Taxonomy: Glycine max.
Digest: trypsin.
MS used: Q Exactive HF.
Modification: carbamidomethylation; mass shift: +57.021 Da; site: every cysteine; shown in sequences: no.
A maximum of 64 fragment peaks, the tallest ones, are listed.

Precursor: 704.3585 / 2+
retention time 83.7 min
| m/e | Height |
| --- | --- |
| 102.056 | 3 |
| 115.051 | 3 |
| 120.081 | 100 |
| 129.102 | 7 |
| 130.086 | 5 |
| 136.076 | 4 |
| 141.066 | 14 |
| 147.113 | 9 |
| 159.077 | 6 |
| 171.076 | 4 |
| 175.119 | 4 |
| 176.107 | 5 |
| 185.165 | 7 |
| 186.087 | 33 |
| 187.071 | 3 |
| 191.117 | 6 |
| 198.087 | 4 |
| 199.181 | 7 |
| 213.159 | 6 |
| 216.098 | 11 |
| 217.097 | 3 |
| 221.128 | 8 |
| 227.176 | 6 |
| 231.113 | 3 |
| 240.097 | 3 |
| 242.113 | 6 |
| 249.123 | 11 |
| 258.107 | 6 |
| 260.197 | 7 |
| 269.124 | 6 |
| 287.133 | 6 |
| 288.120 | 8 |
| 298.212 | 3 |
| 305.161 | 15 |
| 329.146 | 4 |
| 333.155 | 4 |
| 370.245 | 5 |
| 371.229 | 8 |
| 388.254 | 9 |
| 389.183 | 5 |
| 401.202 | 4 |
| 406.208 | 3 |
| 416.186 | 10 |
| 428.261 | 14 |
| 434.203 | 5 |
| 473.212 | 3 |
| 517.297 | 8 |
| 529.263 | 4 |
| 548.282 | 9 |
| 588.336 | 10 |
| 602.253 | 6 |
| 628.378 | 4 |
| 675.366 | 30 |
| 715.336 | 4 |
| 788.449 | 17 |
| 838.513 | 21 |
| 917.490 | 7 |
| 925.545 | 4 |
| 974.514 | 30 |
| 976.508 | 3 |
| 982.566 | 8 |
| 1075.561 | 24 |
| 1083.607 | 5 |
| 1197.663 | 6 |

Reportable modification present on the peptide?
No, none.

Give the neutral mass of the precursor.
A neutral mass of 1406.702 Da follows from (m/z − 1.00728) × 2.

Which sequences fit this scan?
GGAFTGEISAEQLK
Reliability: 99%

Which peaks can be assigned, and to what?
y_1 147.113 | y_2 260.197 | y_3 388.254 | y_4 517.297 | y_5 588.336 | y_6 675.366 | y_7 788.449 | y_8 917.490 | y_9 974.514 | y_10 1075.561 | b_2 115.051 | b_3 186.087 | b_4 333.155 | b_5 434.203 | y_1-H2O 129.102 | y_1-NH3 130.086 | y_3-H2O 370.245 | y_3-NH3 371.229 | b_6-H2O 473.212 | b_7-H2O 602.253 | b_8-H2O 715.336 | a_4 305.161 | a_5 406.208 | TG-H2O internal 141.066 | TG internal 159.077 | GE internal 187.071 | FT-CO internal 221.128 | FT-H2O internal 231.113 | EQ-H2O internal 240.097 | FT internal 249.123 | EQ internal 258.107 | TGE internal 288.120 | AEQ internal 329.146 | TGEI internal 401.202 | immonium E 102.056 | immonium F 120.081

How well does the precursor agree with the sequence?
The m/z should be 704.3594 in theory, so the error is -1.2 ppm.

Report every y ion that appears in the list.
y1, y2, y3, y4, y5, y6, y7, y8, y9 and y10.

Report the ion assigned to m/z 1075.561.
At m/z 1075.561 the ion is y_10, which denotes the last 10 residues (TGEISAEQLK), charge 1+.

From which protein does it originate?
Triosephosphate isomerase, chloroplastic (LOC100799358, C6T7V6), residues 125 to 138; it is shared, with other genes numbering 2.